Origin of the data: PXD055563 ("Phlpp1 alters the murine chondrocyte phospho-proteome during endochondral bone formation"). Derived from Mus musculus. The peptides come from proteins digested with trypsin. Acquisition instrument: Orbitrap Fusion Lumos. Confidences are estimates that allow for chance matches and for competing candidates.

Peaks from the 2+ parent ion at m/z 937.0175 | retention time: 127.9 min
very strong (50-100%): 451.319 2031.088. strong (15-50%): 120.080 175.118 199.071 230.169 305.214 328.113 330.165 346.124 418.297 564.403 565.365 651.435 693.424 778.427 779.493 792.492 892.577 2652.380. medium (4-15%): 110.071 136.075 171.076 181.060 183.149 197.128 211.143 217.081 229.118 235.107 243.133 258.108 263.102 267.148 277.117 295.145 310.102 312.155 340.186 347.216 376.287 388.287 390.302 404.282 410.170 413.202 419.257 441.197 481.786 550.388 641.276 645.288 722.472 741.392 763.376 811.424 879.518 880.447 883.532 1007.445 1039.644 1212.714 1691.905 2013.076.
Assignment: ESEIIDFFLGASLK[+304.2071]
Assignment confidence: 99%
Monoisotopic mass: 1872.0205 Da
Share of listed intensity explained: 42%
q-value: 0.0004
Neutral mass: 1872.020 Da
Fragment annotation:
immonium F	120.08
b2-18	199.07
b2	217.08
cleaved tag	305.21
internal SEI-18	312.16
b3-18	328.11
internal SEI	330.17
b3	346.12
internal DFF	410.17
b4-18	441.20
y1	451.32
y2	564.40
y3	651.44
y4	722.47
y5	779.49
y6	892.58
y7	1039.64